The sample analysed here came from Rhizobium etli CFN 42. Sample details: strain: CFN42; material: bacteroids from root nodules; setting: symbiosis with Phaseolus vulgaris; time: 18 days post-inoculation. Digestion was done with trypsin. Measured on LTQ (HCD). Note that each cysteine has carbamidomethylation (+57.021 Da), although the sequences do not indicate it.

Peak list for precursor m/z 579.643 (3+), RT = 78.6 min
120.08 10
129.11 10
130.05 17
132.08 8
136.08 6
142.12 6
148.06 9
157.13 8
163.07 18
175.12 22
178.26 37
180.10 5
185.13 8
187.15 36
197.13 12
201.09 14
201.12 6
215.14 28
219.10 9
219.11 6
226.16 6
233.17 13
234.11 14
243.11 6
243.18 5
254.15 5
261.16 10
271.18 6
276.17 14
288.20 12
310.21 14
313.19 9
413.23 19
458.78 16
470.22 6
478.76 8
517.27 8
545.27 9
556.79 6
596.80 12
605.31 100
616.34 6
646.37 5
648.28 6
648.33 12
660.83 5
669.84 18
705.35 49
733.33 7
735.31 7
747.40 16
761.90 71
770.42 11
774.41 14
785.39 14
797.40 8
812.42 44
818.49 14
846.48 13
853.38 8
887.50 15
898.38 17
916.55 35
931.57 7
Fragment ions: [(175.12, "y1 +R"), (413.23, "y3 +TH"), (556.79, "y9(2+)"), (605.31, "y10(2+) +P"), (669.84, "y11(2+) +E"), (705.35, "y12(2+) +A"), (761.90, "y13(2+) +L"), (812.42, "y14(2+) +T"), (215.14, "b2 +IT"), (596.80, "y10-17(2+)"), (660.83, "y11-18(2+)"), (197.13, "b2-18"), (310.21, "b3-18"), (187.15, "a2"), (157.13, "int LA-28"), (185.13, "int LA"), (201.09, "int AE"), (120.08, "imm(F)")]
Proposed sequence: ITLAEPPSRPFDTHR
Estimated probability: 0.99
Elemental formula: C77H121N23O23 | Intensity explained: 49% | Bonds covered: 8 of 14 | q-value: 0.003 | Order not shown by the fragments: P7-D12, T13-H14